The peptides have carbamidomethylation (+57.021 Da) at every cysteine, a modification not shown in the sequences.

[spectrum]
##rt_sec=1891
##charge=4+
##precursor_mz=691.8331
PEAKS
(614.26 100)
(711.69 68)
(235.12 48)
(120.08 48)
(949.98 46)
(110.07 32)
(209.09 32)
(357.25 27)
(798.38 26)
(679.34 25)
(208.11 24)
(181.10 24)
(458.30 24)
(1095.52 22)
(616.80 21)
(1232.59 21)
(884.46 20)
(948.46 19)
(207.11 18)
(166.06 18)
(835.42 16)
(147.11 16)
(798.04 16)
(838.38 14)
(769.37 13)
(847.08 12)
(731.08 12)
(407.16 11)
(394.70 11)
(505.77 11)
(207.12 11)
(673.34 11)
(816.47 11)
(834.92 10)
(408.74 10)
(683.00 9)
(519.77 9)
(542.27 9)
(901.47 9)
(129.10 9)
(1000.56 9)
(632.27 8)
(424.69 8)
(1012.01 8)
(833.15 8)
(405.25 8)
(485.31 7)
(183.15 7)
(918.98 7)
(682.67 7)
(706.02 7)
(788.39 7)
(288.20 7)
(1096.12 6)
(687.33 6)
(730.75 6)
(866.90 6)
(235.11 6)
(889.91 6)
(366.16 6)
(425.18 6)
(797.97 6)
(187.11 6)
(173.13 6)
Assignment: QPFSGDPHMVSVHIHFSNSSDTPIK
Reliability: very strong, 99%
Matched intensity: 74%
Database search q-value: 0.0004
Observed mass: 2763.303 Da
Residues the ladder does not order: Q1-P2, S4-D6, S11-H13, S17-D21, P23-I24
Ion assignments: H immonium (110.07) | F immonium (120.08) | y1-H2O (129.10) | y1 (147.11) | VS internal (187.11) | FS-CO internal (207.11) | PH-CO internal (207.12) | b2-H2O (208.11) | b2-NH3 (209.09) | FS internal (235.11) | PH internal (235.12) | y3 (357.25) | PHM internal (366.16) | FSGD internal (407.16) | b8-H2O 2+ (424.69) | b8-NH3 2+ (425.18) | y4 (458.30) | b6-H2O (614.26) | y11 2+ (616.80) | b6 (632.27) | y12 2+ (673.34) | y18 3+ (679.34) | p-H2O 4+ (687.33) | y19 3+ (711.69) | y22 3+ (798.04) | y22 3+ M+1 (798.38) | y15 2+ (834.92) | y15 2+ M+1 (835.42) | y23 3+ (847.08) | y16 2+ (884.46) | y9 (948.46) | y17 2+ (949.98) | y10 (1095.52) | y11 (1232.59)

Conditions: Sample from Homo sapiens. Purified dynactin crosslinked with BS3, acetone precipitated, reduced, alkylated, Lys-C/trypsin digested; crosslinks enriched by SCX or peptide SEC fractionation; nanoLC on 50 cm EASY-Spray column, Orbitrap Fusion Lumos data-dependent acquisition. Sample conditions: run type: fraction series; material: purified dynactin complex from brain; treatment: BS3 crosslinking; dose: 1.5 mM BS3; time: 2 hours crosslinking at 4 °C; extract: peptide size exclusion crosslink enrichment; fraction: SEC fraction 10. The protein sample was treated with trypsin for digestion. The instrument in this experiment was Orbitrap Fusion Lumos.